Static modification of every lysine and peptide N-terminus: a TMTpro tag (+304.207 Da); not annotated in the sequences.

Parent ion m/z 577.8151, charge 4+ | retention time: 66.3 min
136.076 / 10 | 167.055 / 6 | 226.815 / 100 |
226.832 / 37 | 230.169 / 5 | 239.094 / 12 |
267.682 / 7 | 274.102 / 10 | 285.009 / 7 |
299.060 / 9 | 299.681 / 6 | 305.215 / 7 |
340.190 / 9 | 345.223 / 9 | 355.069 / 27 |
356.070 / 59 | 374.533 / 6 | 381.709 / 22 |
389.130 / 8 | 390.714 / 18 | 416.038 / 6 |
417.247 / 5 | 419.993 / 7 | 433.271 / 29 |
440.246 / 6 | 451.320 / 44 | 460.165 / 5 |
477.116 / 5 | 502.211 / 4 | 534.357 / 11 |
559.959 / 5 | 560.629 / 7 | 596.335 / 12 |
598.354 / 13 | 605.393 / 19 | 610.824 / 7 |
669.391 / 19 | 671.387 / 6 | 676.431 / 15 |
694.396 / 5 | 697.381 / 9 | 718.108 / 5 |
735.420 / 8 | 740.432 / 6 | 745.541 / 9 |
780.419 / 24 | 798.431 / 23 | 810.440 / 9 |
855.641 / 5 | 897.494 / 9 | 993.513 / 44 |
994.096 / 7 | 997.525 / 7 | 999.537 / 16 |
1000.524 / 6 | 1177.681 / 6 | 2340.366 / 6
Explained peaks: 451.320 (y(1)) | 598.354 (y(2)) | 299.681 (y(2)^2) | 669.391 (y(3)) | 740.432 (y(4)) | 433.271 (b(1)) | 596.335 (b(2)) | 697.381 (b(3)) | 798.431 (b(4)) | 897.494 (b(5)) | 534.357 (y(2)-CH4SO) | 267.682 (y(2)-CH4SO^2) | 605.393 (y(3)-CH4SO) | 676.431 (y(4)-CH4SO) | 780.419 (b(4)-H2O) | 274.102 (int(DTG)) | 389.130 (int(DTGD)) | 136.076 (Imm-Y) | 305.215 (whole tag)
Suggested sequence: QYTTVVADTGDIAAM[Oxidation]K
Posterior probability: 0.99
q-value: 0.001 | Neutral mass: 2307.231 Da

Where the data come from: Peptides were produced with trypsin as the protease. Instrument: Orbitrap Fusion Lumos.